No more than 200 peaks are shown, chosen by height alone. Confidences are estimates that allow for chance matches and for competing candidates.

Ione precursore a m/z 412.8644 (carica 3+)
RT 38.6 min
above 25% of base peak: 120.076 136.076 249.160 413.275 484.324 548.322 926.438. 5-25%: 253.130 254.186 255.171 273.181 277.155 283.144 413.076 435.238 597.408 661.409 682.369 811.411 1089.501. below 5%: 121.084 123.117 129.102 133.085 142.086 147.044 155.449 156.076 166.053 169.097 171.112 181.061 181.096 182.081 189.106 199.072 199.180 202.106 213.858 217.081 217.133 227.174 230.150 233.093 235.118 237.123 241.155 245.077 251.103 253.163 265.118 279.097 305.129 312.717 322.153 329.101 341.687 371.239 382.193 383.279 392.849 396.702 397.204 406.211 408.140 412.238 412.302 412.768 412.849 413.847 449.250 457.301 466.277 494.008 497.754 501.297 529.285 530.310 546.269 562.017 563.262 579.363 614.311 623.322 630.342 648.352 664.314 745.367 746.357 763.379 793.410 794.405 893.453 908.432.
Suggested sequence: FYDECLRKY 99%
Mods: none; Chemical formula: C57H81N13O16S; Theoretical neutral mass: 1235.5645 Da; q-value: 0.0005; Neutral mass: 1235.571 Da
Assigned peaks:
182.081  y1
466.277  y3
579.363  y4
682.369  y5
341.687  y5^2+
811.411  y6
406.211  y6^2+
926.438  y7
1089.501  y8
449.250  y3-NH3
397.204  y6-H2O^2+
908.432  y7-H2O
283.144  a2
408.140  int(YDE)
501.297  int(CLRK)
136.076  immonium Y

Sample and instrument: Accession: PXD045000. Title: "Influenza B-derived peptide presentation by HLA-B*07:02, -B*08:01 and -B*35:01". Sample: Homo sapiens. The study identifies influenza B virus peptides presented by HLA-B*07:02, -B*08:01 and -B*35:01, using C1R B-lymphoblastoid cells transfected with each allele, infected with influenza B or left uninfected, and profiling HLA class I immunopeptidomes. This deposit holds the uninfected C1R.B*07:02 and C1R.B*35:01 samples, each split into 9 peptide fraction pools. Conditions of this sample: strain: C1R.B*35:01; material: B-lymphoblastoid cells; genotype: transfected with HLA-B*35:01; treatment: uninfected; extract: HLA class I peptides immunopurified with W6/32 antibody; fraction: pool 7. Data were acquired on peptides that had not been treated with a protease. Spectra were acquired on Q Exactive.